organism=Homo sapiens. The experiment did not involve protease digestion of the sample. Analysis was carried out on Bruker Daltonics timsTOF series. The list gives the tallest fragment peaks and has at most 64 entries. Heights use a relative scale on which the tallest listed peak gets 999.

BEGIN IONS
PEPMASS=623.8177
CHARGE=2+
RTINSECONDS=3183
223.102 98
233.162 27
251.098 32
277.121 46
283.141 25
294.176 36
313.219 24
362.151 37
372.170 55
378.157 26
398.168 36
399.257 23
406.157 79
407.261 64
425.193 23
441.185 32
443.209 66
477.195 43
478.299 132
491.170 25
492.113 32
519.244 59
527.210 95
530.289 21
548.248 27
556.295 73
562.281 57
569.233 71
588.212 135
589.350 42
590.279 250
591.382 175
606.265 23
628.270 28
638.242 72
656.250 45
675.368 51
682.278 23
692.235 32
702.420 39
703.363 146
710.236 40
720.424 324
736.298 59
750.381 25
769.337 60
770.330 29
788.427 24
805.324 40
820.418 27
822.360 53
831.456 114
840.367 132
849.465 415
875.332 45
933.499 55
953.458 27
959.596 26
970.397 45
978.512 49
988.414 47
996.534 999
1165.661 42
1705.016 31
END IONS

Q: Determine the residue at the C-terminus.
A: Phenylalanine, written F.

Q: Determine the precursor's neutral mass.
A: It comes to 1245.621 Da, via (m/z − 1.00728) × 2.

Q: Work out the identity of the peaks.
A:
294.176,y2 +KF
407.261,y3 +L
478.299,y4 +A
591.382,y5 +I
720.424,y6 +E
849.465,y7 +E
996.534,y8 +F
251.098,b2 +SY
398.168,b3 +F
527.210,b4 +E
656.250,b5 +E
769.337,b6 +I
840.367,b7 +A
953.458,b8 +L
702.420,y6-H2O
831.456,y7-H2O
978.512,y8-H2O
638.242,b5-H2O
822.360,b7-H2O
277.121,internal FE
313.219,internal ALK
372.170,internal EEI
406.157,internal FEE
443.209,internal EEIA
519.244,internal FEEI
770.330,b6 isotope

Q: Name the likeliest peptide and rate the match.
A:
#1 SYFEEIALKF | 99%

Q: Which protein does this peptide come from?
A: Vacuolar protein sorting-associated protein 18 homolog (VPS18, Q9P253), residues 451 to 460.

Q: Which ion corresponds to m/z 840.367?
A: The signal at m/z 840.367 corresponds to b7, namely the first 7 residues (SYFEEIA), charge 1+.

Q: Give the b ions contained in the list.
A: b2, b3, b4, b5, b6, b7 and b8.